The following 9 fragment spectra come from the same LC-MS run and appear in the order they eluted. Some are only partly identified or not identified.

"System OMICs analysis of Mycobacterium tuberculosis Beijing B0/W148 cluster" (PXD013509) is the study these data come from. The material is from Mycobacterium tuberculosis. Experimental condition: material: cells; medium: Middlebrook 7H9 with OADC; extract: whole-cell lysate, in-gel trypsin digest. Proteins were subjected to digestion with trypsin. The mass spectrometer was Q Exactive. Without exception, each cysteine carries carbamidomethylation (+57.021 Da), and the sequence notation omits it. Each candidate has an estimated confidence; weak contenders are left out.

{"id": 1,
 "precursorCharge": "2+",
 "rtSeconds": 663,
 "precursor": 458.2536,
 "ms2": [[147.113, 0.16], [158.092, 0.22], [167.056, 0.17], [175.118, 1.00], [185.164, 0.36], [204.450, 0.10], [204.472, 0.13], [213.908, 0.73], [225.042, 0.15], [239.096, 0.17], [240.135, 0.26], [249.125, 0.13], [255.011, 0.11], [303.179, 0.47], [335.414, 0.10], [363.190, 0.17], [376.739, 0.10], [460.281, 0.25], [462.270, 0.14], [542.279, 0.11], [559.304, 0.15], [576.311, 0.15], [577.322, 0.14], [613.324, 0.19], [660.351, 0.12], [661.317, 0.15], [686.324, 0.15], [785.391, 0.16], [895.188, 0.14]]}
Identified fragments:
- 158.09: y1-NH3
- 175.12: y1
- 303.18: y2
- 542.28: y6-NH3
- 559.30: y6
- 613.32: b8
- 660.35: y7
Leading candidate: VGVTGGAAQR
Confidence in the match: 0.75

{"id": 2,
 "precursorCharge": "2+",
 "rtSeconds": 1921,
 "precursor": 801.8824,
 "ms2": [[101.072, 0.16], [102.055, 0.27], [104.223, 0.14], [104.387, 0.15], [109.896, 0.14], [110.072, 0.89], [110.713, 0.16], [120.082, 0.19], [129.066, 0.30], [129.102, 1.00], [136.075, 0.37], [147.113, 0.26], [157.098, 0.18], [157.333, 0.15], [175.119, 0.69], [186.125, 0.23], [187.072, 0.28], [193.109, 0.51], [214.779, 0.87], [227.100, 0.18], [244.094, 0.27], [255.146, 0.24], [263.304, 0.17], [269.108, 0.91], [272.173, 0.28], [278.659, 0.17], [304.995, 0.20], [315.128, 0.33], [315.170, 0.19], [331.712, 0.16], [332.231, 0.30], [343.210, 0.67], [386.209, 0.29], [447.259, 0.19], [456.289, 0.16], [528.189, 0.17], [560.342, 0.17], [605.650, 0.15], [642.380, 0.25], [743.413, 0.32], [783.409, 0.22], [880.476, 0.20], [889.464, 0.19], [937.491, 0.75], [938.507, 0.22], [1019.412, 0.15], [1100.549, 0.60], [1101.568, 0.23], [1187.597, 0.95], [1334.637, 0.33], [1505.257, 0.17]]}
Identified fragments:
- 102.06: Imm-E
- 110.07: Imm-H
- 129.10: y1-H2O
- 147.11: y1
- 269.11: b2
- 332.23: y3
- 447.26: y4
- 528.19: b5
- 560.34: y5
Leading candidate: HMGSDWSIEIDGKK
Confidence in the match: 0.90

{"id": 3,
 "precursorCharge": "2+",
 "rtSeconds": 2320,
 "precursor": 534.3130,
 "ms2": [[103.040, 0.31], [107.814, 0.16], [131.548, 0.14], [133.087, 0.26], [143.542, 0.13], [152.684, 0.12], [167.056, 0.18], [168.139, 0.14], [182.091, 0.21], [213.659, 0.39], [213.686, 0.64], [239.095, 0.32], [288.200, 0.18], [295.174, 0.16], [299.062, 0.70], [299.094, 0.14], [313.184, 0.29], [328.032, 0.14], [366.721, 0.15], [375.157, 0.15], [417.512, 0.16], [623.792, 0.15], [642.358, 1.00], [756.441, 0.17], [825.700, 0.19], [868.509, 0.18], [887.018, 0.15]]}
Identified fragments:
- 182.09: b2-H2O
- 288.20: y2
- 295.17: b3-H2O
- 313.18: b3
- 642.36: y6
- 868.51: y8
Leading candidate: QALLPGAELR
Confidence in the match: 0.90

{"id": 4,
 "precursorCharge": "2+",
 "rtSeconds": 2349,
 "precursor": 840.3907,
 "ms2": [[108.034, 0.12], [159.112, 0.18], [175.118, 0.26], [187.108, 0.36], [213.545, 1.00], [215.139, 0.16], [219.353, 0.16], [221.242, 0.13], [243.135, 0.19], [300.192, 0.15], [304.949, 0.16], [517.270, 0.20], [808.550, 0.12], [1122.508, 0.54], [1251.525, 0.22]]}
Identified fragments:
- 159.11: a2
- 175.12: y1
- 187.11: b2
- 215.14: internal-LE-CO
- 243.14: internal-LE
- 300.19: b3
- 517.27: y5
- 1122.51: y10
Leading candidate: SVLEEPTYEDGIGDR
Confidence in the match: 0.90

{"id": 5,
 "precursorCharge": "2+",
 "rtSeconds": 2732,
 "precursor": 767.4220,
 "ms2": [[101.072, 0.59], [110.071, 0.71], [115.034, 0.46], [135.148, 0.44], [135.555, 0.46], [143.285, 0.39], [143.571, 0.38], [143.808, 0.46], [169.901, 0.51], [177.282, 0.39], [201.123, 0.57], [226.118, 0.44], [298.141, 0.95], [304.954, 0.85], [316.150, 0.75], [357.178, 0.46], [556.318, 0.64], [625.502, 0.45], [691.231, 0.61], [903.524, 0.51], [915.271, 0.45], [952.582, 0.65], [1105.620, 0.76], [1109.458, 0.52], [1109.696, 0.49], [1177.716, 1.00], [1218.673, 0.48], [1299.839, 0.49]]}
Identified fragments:
- 110.07: Imm-H
- 298.14: b3-H2O
- 316.15: b3
- 556.32: y5
- 903.52: y8
- 1105.62: y10
- 1218.67: y11
Leading candidate: DSLLTTHPLPNIGR
Confidence in the match: 0.90

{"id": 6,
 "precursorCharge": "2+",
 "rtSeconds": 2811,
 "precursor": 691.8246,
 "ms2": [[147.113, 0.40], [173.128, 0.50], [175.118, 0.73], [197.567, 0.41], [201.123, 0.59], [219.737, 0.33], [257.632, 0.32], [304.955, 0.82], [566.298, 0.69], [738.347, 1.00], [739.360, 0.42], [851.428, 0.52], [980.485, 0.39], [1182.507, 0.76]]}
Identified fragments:
- 173.13: a2
- 175.12: y1
- 201.12: b2
- 566.30: y4
- 738.35: y6
- 851.43: y7
- 980.49: y8
- 1182.51: y10
Leading candidate: VTSDELGDYIDR
Confidence in the match: 0.99

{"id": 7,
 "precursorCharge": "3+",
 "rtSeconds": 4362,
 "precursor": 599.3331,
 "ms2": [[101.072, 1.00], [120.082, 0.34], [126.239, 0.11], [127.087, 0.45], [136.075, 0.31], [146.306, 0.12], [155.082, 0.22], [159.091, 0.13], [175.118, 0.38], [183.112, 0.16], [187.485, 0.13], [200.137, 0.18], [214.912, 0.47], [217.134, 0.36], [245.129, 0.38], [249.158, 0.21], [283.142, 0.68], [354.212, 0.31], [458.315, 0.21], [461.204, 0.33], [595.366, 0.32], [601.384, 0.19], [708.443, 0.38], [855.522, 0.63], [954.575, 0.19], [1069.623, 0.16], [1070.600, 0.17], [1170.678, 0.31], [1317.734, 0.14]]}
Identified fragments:
- 101.07: Imm-Q
- 120.08: Imm-F
- 127.09: a2
- 155.08: b2
- 175.12: y1
- 217.13: internal-PF-CO
- 245.13: internal-PF
- 283.14: b3
- 458.32: y4
- 461.20: internal-PFTD
- 595.37: y5
- 708.44: y6
- 855.52: y7
- 954.58: y8
- 1069.62: y9
- 1170.68: y10
- 1317.73: y11
Leading candidate: GPQVPFTDVFLHGLIR
Confidence in the match: 0.99

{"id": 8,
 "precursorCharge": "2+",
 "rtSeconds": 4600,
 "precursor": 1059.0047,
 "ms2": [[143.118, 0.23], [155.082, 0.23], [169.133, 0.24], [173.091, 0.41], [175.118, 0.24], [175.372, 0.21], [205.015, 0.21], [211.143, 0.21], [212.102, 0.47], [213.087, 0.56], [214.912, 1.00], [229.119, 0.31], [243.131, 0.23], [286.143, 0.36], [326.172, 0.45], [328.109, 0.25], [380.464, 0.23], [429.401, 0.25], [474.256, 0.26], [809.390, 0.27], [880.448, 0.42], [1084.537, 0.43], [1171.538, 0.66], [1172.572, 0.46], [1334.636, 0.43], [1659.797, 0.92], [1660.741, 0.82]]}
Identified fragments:
- 155.08: b2-H2O
- 173.09: b2
- 175.12: y1
- 212.10: b3-H2O
- 213.09: internal-DP
- 229.12: internal-ID
- 286.14: internal-GID
- 326.17: internal-IDP
- 809.39: y7
- 880.45: y8
- 1084.54: y10
- 1171.54: y11
- 1334.64: y12
- 1659.80: y15
Leading candidate: ATGIDPDLYSGFAFGMGLER
Confidence in the match: 0.90

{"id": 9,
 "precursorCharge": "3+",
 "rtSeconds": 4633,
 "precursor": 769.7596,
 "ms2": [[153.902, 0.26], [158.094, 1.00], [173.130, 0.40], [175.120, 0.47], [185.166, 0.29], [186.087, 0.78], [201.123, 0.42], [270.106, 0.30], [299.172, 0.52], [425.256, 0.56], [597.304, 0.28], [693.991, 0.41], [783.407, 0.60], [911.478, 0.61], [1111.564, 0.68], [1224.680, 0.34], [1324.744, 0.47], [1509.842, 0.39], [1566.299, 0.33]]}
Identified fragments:
- 158.09: a2
- 173.13: internal-TV-CO
- 175.12: y1
- 186.09: b2
- 201.12: internal-TV
- 299.17: b3
- 425.26: y3
- 597.30: y5
- 783.41: y7
- 911.48: y8
- 1111.56: y10
- 1224.68: y11
- 1509.84: y14
Leading candidate: NALDATVLSVVLTVQSVGDHLR
Confidence in the match: 0.90